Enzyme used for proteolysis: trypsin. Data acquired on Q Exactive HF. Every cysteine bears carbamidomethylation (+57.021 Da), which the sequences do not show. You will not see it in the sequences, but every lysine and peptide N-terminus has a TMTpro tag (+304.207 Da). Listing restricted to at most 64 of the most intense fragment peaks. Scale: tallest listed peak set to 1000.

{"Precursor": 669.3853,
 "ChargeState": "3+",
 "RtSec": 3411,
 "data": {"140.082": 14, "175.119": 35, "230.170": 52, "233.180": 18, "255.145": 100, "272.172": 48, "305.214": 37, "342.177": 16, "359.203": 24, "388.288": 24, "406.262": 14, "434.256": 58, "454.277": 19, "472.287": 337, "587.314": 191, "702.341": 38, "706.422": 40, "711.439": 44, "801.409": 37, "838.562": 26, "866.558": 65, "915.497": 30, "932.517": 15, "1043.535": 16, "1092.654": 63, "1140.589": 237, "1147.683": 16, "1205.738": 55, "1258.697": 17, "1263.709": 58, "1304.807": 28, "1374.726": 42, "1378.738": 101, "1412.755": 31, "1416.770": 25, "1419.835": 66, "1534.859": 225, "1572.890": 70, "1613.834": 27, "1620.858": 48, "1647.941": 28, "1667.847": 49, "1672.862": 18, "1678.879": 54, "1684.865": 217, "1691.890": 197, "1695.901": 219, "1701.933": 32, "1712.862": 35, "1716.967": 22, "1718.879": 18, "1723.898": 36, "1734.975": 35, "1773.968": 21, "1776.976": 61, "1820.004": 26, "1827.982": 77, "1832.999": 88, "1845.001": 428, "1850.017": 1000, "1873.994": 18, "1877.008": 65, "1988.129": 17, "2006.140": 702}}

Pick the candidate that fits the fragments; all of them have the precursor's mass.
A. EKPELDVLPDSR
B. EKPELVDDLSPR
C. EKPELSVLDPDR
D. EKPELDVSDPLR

Candidate B, EKPELVDDLSPR.

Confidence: 99%
Peak identities: 175.119: y1 | 272.172: y2 | 359.203: y3 | 472.287: y4 | 587.314: y5 | 702.341: y6 | 801.409: y7 | 1043.535: y9 | 1140.589: y10 | 1572.890: y11 | 434.256: b1 | 866.558: b2 | 1092.654: b4 | 1205.738: b5 | 1304.807: b6 | 1419.835: b7 | 1534.859: b8 | 1647.941: b9 | 1734.975: b10 | 255.145: y2-NH3 | 342.177: y3-NH3 | 454.277: y4-H2O | 1716.967: b10-H2O | 406.262: a1 | 838.562: a2 | 2006.140: precursor | 305.214: whole tag